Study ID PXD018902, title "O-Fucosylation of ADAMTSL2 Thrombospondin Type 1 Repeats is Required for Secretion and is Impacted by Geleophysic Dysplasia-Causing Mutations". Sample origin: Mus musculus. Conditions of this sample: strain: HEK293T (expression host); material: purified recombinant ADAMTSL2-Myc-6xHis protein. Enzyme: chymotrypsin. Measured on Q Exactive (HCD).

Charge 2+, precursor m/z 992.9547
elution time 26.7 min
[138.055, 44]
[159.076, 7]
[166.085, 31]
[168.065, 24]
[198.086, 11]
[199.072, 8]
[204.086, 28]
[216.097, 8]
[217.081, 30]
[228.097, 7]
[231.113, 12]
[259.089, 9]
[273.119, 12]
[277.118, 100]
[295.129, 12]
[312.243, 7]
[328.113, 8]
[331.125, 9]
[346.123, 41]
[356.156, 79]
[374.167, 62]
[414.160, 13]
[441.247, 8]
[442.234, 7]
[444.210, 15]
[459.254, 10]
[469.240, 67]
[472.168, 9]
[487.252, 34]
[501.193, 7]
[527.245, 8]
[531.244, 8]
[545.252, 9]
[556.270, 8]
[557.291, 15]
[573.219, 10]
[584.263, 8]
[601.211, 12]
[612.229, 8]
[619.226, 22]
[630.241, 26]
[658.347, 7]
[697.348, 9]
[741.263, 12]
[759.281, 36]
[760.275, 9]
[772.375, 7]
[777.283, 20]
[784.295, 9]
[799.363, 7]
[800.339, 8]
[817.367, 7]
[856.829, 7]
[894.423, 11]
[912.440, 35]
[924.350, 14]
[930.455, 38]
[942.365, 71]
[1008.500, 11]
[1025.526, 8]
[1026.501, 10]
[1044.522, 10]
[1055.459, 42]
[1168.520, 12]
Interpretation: SANTISDQLLGTGSESEEF (0.99)
Chemical formula: C82H129N21O36
Calculated mass: 1983.8909 Da
Precursor mass error: +2.0 ppm
Explained intensity: 65%
Species: Mus musculus
Observed mass: 1983.895 Da
Stretches of unproven order: S1-A2, S6-Q8, G11-T12, G13-E17
Labelled peaks: 159.076 (b(2)) | 166.085 (y(1)) | 198.086 (internal NT-H2O) | 199.072 (internal SE-H2O) | 216.097 (internal NT) | 217.081 (internal SE) | 273.119 (b(3)) | 277.118 (y(2)-H2O) | 295.129 (y(2)) | 328.113 (internal ESE-H2O) | 331.125 (internal SDQ) | 346.123 (internal ESE) | 356.156 (b(4)-H2O) | 374.167 (b(4)) | 444.210 (internal ISDQ) | 459.254 (a(5)) | 469.240 (b(5)-H2O) | 487.252 (b(5)) | 556.270 (b(6)-H2O) | 784.295 (y(7)) | 799.363 (b(8)-H2O) | 800.339 (b(8)-NH3) | 817.367 (b(8)) | 912.440 (b(9)-H2O) | 924.350 (y(9)-H2O) | 930.455 (b(9)) | 942.365 (y(9)) | 1025.526 (b(10)-H2O) | 1026.501 (b(10)-NH3) | 1055.459 (y(10)) | 1168.520 (y(11))